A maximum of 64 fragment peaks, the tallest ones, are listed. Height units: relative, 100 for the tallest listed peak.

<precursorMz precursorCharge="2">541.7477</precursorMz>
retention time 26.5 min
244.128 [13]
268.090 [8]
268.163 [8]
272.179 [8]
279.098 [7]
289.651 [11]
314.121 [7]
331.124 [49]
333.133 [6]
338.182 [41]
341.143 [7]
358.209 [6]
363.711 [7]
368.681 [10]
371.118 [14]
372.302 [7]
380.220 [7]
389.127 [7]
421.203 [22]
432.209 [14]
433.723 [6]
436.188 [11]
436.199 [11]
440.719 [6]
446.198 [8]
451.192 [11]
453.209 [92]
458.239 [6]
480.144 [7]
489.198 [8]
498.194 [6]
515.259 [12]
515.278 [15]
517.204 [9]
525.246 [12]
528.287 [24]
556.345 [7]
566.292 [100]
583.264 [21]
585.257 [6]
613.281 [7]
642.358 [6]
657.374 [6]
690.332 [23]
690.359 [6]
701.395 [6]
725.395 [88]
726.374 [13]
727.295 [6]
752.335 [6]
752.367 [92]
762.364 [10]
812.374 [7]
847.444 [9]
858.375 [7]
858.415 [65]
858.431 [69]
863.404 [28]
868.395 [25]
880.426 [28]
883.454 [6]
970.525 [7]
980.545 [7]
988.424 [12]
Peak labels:
  566.29 y4
  453.21 y3
  752.37 y5
  331.12 b3
  338.18 y2
  863.40 y6-NH3
  880.43 y6
  432.21 y6-NH3²⁺
  517.20 b4
  279.10 internal-DY
  440.72 y6²⁺
Shortlist:
  SDQWIDYR (confident, 99%)
Mods: none | Precursor mass error: -1.9 ppm | Cleavages seen: 5 of 7 | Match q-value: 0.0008 | Protein: TonB dependent receptor (CCNA_03615, A0A0H3CDK2) | Protein positions: 609-616 | Species: Caulobacter vibrioides

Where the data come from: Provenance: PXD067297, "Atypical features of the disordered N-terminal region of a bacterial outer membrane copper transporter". Sample: Caulobacter vibrioides NA1000. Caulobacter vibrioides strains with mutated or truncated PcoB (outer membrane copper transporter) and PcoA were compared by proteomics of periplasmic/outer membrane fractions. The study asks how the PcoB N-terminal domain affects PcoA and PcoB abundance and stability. Sample details: strain: NA1000; medium: PYE. The protease here was trypsin. Acquired on timsTOF Pro.